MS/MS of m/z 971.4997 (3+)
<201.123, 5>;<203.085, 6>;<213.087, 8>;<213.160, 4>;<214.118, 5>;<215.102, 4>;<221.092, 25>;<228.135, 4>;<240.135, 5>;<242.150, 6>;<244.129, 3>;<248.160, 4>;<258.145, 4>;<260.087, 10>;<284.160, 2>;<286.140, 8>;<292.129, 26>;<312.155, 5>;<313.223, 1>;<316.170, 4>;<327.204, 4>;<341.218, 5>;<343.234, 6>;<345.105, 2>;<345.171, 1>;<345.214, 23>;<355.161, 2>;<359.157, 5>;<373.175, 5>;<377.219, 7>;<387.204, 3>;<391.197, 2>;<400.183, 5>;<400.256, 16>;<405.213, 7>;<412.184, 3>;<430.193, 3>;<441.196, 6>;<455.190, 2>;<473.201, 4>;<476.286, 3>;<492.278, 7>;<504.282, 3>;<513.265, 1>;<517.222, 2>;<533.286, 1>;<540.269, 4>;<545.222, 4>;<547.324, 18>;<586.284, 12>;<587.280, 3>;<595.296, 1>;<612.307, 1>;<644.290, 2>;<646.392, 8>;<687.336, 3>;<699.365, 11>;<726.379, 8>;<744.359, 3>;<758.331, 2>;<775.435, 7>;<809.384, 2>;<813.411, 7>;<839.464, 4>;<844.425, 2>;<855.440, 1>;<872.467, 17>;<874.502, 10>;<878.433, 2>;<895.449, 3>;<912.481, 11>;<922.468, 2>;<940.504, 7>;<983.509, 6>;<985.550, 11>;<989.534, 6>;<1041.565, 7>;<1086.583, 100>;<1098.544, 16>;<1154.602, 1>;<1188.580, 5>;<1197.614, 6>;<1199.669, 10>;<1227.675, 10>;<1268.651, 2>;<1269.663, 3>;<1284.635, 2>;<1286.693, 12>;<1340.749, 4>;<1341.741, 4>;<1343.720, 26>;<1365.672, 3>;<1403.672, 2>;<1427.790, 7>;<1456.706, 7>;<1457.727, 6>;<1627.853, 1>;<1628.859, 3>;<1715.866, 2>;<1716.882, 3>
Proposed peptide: GGDDKILNVADVSGDLGSLPDVEVFGPVK (confidence 99%)
Molecular formula: C128H206N32O45 | Calculated monoisotopic mass: 2911.4815 Da | Share of listed intensity explained: 59% | Precursor neutral mass: 2911.477 Da
Annotated peaks:
| m/z | ion |
|---|---|
| 343.234 | y3 |
| 400.256 | y4 |
| 547.324 | y5 |
| 646.392 | y6 |
| 775.435 | y7 |
| 874.502 | y8 |
| 989.534 | y9 |
| 1086.583 | y10 |
| 1199.669 | y11 |
| 1286.693 | y12 |
| 1343.720 | y13 |
| 1628.859 | y16 |
| 345.105 | b4 |
| 473.201 | b5 |
| 586.284 | b6 |
| 699.365 | b7 |
| 813.411 | b8 |
| 912.481 | b9 |
| 983.509 | b10 |
| 1098.544 | b11 |
| 1197.614 | b12 |
| 1284.635 | b13 |
| 1456.706 | b15 |
| 1269.663 | y12-NH3 |
| 455.190 | b5-H2O |
| 895.449 | b9-NH3 |
| 201.123 | internal SL |
| 213.087 | internal PD |
| 214.118 | internal NV |
| 215.102 | internal DV |
| 228.135 | internal LN |
| 240.135 | internal LGS-H2O |
| 244.129 | internal DK |
| 258.145 | internal LGS |
| 260.087 | internal SGD |
| 286.140 | internal VAD |
| 312.155 | internal PDV |
| 327.204 | internal LNV |
| 341.218 | internal ILN |
| 359.157 | internal DDK |
| 400.183 | internal NVAD |
| 441.196 | internal PDVE |
| 540.269 | internal PDVEV |
| 687.336 | internal PDVEVF |

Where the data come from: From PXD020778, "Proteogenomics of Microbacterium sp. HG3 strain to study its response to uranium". Material from Microbacterium sp. was analysed. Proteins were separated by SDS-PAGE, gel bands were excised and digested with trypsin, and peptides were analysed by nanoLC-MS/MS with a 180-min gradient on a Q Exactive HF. Sample conditions: strain: HG3. The protease here was trypsin. Spectrometer: Q Exactive HF.